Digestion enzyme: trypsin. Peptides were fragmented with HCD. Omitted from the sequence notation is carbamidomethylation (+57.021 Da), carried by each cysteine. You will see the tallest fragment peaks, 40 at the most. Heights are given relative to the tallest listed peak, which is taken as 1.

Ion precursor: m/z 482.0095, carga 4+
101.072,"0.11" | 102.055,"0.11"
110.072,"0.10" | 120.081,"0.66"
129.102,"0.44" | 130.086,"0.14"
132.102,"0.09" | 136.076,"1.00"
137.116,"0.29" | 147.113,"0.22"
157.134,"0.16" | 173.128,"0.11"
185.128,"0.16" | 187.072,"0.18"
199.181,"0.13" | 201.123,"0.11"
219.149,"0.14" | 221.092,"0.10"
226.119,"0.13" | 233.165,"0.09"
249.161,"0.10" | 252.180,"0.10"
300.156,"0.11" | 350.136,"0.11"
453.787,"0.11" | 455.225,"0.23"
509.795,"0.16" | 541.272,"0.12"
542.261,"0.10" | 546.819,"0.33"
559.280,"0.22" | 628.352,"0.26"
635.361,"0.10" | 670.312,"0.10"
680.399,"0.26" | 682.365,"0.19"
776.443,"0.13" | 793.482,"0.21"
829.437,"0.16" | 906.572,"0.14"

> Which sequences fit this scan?
KNPDSQYGELIEKYIK
Confidence: 0.99

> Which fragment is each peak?
101.072 immonium Q, 102.055 immonium E, 129.102 y1-H2O, 130.086 y1-NH3, 136.076 immonium Y, 147.113 y1, 187.072 int GE, 221.092 int YG, 226.119 b2-NH3, 300.156 int GEL, 350.136 int YGE, 453.787 y7^2, 455.225 b4, 509.795 y8-NH3^2, 542.261 b5, 546.819 y9^2, 628.352 y10^2, 670.312 b6, 680.399 y5, 793.482 y6, 906.572 y7

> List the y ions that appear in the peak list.
y1, y5, y6, y7, y9 and y10.